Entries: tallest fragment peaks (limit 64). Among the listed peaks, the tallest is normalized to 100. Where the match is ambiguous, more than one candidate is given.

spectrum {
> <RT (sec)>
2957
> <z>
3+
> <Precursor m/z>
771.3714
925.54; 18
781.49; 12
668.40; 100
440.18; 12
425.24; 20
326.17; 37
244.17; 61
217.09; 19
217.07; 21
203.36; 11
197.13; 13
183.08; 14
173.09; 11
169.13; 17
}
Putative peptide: EAEQSQNQAGETNGSIPVEVPK (uncertain, 60%)
Fragment assignments: PV-CO internal = 169.13 | a2 = 173.09 | b2-H2O = 183.08 | PV internal = 197.13 | y2 = 244.17 | PVE internal = 326.17 | PVEV internal = 425.24 | b4-H2O = 440.18 | y6 = 668.40 | y7 = 781.49 | y9 = 925.54

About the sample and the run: The material is from Streptococcus mutans serotype C. Recorded for this sample: material: cytoplasmic membrane; medium: Terleckyj defined medium; genotype: sfp deletion. Digested with trypsin. The instrument in this experiment was Q Exactive HF.